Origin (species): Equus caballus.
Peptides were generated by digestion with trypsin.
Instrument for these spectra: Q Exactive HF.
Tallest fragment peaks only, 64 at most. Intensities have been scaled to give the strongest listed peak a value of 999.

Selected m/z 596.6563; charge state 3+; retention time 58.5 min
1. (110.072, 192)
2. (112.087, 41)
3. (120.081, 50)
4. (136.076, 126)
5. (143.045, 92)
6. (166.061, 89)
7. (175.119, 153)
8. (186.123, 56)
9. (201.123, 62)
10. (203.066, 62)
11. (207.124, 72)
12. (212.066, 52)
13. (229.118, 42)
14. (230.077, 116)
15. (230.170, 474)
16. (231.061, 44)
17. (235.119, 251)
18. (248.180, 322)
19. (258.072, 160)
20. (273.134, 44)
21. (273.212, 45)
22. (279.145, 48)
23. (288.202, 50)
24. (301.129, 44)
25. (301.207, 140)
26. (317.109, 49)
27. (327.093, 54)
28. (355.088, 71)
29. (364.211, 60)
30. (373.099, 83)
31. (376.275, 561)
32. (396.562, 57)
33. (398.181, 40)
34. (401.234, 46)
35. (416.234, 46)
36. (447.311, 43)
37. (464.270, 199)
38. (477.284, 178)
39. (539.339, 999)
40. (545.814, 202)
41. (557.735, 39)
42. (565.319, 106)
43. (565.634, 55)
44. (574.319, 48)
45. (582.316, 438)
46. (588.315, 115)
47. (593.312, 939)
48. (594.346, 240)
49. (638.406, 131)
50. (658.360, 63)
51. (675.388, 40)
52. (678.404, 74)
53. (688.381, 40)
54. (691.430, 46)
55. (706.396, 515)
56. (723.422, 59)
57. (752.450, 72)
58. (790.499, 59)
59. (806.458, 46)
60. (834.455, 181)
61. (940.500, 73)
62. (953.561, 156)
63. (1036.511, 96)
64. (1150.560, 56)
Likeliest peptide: [TMT6plex]-AYELQSDNVYK[TMT6plex], probability 0.99
PTMs: a TMT 6/10/11-plex tag on the N-terminus and a TMT 6/10/11-plex tag on K11 | Formula: C75[13C]8H128N16[15N]2O25 | Monoisotopic mass: 1786.9507 Da | Explained intensity: 55% | Cleavages seen: 9 of 10 | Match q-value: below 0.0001 | Organism: Equus caballus | Measured neutral mass: 1786.947 Da
Peak assignments: 376.275 -> y1+ | 539.339 -> y2+ | 638.406 -> y3+ | 752.450 -> y4+ | 301.207 -> b1+ | 464.270 -> b2+ | 593.312 -> b3+ | 706.396 -> b4+ | 834.455 -> b5+ | 1036.511 -> b7+ | 1150.560 -> b8+ | 688.381 -> b4-H2O+ | 273.212 -> a1+ | 565.319 -> a3+ | 678.404 -> a4+ | 806.458 -> a5+ | 203.066 -> int SD | 230.077 -> int DN | 317.109 -> int SDN | 136.076 -> Y immonium | 230.170 -> cleaved tag